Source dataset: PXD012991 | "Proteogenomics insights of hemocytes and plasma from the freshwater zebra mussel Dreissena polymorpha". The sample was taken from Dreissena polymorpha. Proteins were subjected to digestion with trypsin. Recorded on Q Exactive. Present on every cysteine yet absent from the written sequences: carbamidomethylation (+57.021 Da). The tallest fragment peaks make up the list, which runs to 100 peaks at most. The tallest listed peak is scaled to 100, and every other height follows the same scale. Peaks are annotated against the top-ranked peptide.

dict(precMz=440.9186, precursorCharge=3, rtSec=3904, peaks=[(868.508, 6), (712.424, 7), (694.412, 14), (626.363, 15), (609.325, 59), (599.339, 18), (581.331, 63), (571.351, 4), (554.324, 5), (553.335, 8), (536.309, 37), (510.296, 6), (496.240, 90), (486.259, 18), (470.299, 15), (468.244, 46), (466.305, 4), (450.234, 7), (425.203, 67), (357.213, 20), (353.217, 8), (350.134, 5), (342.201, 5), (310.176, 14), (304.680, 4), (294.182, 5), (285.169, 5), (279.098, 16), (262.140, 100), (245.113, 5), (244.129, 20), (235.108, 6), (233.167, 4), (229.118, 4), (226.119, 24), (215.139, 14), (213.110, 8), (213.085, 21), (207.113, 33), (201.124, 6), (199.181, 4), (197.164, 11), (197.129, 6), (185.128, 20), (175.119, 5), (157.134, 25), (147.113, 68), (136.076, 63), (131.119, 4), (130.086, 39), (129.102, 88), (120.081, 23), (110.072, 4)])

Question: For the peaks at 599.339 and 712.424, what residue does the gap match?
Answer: The gap amounts to 113.085; the matching residue is leucine or isoleucine (L/I) at residue mass 113.084.

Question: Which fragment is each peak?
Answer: y1 (147.113), y2 (262.140), y3 (425.203), y4 (496.240), y5 (609.325), b4 (486.259), b5 (599.339), b6 (712.424), y1-H2O (129.102), y1-NH3 (130.086), y2-H2O (244.129), y2-NH3 (245.113), b3-H2O (353.217), b4-H2O (468.244), b5-H2O (581.331), b6-H2O (694.412), a2 (215.139), internal LA-CO (157.134), internal LA (185.128), internal DL-CO (201.124), internal AY-CO (207.113), internal DL (229.118), internal AY (235.108), internal YD (279.098), internal DLL (342.201), internal AYD (350.134), internal IKD (357.213), internal IKDL (470.299), immonium Y (136.076)

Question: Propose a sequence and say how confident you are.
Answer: EIKDLLLAYDK (99%)

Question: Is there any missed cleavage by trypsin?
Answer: 1 skipped, after K3.